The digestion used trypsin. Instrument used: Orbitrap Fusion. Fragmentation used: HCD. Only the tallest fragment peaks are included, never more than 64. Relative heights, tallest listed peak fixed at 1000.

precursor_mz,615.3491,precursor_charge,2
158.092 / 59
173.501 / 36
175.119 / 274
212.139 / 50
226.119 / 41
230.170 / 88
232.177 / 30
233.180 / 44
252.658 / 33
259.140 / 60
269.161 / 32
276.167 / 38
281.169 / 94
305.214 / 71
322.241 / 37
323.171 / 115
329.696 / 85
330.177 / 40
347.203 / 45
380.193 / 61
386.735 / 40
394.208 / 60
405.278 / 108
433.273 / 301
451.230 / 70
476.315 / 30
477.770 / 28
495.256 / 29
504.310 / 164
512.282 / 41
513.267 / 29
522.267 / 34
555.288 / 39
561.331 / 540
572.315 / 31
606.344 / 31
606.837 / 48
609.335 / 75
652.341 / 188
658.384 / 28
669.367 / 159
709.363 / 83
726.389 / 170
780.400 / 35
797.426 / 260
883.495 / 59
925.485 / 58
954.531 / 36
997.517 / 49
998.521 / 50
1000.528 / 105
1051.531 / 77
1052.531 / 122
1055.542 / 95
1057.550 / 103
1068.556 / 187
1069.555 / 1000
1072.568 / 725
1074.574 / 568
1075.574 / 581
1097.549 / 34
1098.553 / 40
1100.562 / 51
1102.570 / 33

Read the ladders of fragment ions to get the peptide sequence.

Given a precursor m/z of 615.3491 and a charge of 2+, the neutral mass equals 1228.684 Da.

Reading from the C-terminal end, the y series starts at water plus a proton (19.018):
y1 175.119: +156.101 = R
y2 276.167: +101.048 = T
y3 347.203: +71.036 = A
y5 572.315: +225.112 = possibly P + Q (order not shown)
y6 669.367: +97.052 = P
y7 726.389: +57.022 = G
y8 797.426: +71.037 = A
End of the y ladder to MH+: 432.26 = Q with the terminal +304.21

Stepping through the b ions from the N-terminus, beginning from a proton (1.007):
b1 433.273: +432.266 = Q with the terminal +304.21
b2 504.310: +71.037 = A
b3 561.331: +57.021 = G
b4 658.384: +97.053 = P
b6 883.495: +225.111 = possibly P + Q (order not shown)
b7 954.531: +71.036 = A
How far from the last b ion to MH+ minus water? 257.15 = possibly R + T (order not shown)

Reading, N- to C-terminus: [+304.2071]-QAGP{225.111}ATR (unresolved stretches are given as masses).

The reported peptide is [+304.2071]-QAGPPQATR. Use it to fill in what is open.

PQ weighs 225.111, for the gap of 225.111.
The whole peptide comes to 1228.685 Da, against 1228.684 measured.

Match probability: 0.99
Fragment matches: 158.09 is y1-NH3, 175.12 is y1, 226.12 is int(AGP), 259.14 is y2-NH3, 276.17 is y2, 305.21 is cleaved tag, 323.17 is int(PPQ), 330.18 is y3-NH3, 347.20 is y3, 380.19 is int(GPPQ), 394.21 is int(PPQA), 405.28 is a1, 433.27 is b1, 476.32 is a2, 495.26 is int(PPQAT), 504.31 is b2, 555.29 is y5-NH3, 561.33 is b3, 572.32 is y5, 606.34 is p-H2O²⁺, 606.84 is p-NH3²⁺, 652.34 is y6-NH3, 658.38 is b4, 669.37 is y6, 709.36 is y7-NH3, 726.39 is y7, 780.40 is y8-NH3, 797.43 is y8, 883.50 is b6, 954.53 is b7